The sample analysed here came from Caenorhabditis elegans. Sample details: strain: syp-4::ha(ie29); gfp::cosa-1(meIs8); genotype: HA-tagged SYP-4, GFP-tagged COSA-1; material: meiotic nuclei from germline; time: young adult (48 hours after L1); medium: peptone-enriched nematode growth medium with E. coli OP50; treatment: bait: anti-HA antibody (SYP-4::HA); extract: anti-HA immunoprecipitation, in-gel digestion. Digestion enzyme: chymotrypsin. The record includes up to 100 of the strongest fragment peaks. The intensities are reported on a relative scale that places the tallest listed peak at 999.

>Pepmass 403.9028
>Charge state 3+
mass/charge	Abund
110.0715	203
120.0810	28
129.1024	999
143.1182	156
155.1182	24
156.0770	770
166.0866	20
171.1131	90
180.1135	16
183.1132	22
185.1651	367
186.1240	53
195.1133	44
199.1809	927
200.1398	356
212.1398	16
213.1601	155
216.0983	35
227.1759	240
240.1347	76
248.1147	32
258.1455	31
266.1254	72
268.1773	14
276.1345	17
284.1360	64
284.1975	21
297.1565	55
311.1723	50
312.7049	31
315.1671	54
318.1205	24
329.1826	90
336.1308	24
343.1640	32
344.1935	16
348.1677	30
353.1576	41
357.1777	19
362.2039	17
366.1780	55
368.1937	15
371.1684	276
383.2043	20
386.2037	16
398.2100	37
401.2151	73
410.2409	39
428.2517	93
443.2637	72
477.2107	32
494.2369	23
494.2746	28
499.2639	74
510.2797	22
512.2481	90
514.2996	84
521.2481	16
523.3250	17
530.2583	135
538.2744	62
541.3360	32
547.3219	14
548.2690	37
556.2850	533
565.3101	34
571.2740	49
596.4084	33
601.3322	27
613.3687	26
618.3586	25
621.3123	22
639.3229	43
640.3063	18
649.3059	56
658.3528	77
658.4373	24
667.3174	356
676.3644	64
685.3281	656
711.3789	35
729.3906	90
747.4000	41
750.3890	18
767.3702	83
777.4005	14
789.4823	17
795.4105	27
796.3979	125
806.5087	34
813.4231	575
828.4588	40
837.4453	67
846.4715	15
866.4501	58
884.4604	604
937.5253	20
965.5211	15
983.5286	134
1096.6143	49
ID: LLVAKEGKSQH
Reliability: very high
Alternatives: none
Mods: none
Monoisotopic mass: 1208.6877 Da
Precursor error: -0.9 ppm
Intensity explained: 72%
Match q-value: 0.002
Precursor neutral mass: 1208.687 Da
Order not shown by the fragments: none
Matched peaks: a(2) at 199.1809 | y(1) at 156.0770 | y(6) at 685.3281 | y(8) at 884.4604 | y(7) at 813.4231 | y(5) at 556.2850 | int. LV-CO at 185.1651 | int. AK at 200.1398 | y(6)-H2O at 667.3174 | y(3) at 371.1684 | b(2) at 227.1759 | Imm-H at 110.0715 | int. VA-CO at 143.1182 | int. LV at 213.1601 | y(9) at 983.5286 | y(7)-NH3 at 796.3979 | int. VAKE at 428.2517 | int. VA at 171.1131 | int. AKE at 329.1826 | int. KE-H2O at 240.1347 | y(4) at 499.2639 | int. GKSQ at 401.2151 | y(2)-H2O at 266.1254 | int. KEGK at 443.2637 | y(2) at 284.1360 | y(5)-H2O at 538.2744 | y(8)-H2O at 866.4501 | int. KEG-H2O at 297.1565 | int. KEG at 315.1671 | int. GK at 186.1240 | int. AKE-H2O at 311.1723 | y(10) at 1096.6143 | y(3)-H2O at 353.1576 | y(7)-H2O++ at 398.2100 | int. SQ at 216.0983 | y(6)++ at 343.1640 | int. KE at 258.1455 | y(7)-H2O at 795.4105 | int. LVA at 284.1975 | int. AKEG at 386.2037 | int. KSQ at 344.1935 | y(9)-H2O at 965.5211